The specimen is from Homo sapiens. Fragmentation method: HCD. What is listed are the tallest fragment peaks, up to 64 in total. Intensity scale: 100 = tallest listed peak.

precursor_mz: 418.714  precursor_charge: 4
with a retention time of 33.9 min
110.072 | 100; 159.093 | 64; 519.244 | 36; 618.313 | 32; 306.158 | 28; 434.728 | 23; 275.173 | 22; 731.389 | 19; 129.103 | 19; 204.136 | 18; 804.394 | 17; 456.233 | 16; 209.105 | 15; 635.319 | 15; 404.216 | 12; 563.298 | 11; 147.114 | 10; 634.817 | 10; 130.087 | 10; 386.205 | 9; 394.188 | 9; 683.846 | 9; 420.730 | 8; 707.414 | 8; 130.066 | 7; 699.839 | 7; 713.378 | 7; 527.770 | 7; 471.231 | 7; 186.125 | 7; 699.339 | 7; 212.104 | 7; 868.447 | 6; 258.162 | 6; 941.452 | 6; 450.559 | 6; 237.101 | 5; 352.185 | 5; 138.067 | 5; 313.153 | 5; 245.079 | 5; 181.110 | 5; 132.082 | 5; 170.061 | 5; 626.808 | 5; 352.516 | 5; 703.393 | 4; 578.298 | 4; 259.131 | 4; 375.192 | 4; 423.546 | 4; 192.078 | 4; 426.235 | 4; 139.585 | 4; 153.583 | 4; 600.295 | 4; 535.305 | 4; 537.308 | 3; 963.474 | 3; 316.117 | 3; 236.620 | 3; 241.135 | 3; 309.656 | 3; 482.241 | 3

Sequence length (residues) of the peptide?
The peptide is 15 residues long.

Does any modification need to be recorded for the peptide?
No, nothing to report.

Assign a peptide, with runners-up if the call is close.
PAHPNTLHWVDEAGK
Confidence: 0.99

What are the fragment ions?
- immonium H, 110.072
- immonium W, 159.093
- y5, 519.244
- y6, 618.313
- b3, 306.158
- b8^2, 434.728
- y3, 275.173
- b7, 731.389
- y1-H2O, 129.103
- y2, 204.136
- y7, 804.394
- y12^3, 456.233
- AH internal, 209.105
- y11^2, 635.319
- y4, 404.216
- PNTLH internal, 563.298
- y1, 147.114
- b11^2, 634.817
- y1-NH3, 130.087
- y4-H2O, 386.205
- y7-NH3^2, 394.188
- y12^2, 683.846
- b12^2 13C, 699.839
- b7-H2O, 713.378
- b9^2, 527.770
- y8^2, 471.231
- y2-H2O, 186.125
- b12^2, 699.339
- PN internal, 212.104
- b8, 868.447
- y8, 941.452
- b9^3, 352.185
- PNT internal, 313.153
- DE internal, 245.079
- AH-CO internal, 181.110
- y11-NH3^2, 626.808
- a7, 703.393
- y10^2, 578.298
- b5^2, 259.131
- b11^3, 423.546
- PNTL internal, 426.235
- b3^2, 153.583
- b6-H2O, 600.295
- DEA internal, 316.117
- b6^2, 309.656

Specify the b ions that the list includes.
b3, b5, b6, b7, b8, b9, b11 and b12.

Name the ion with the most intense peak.
mz=110.072; ion=immonium H; description=the immonium ion of histidine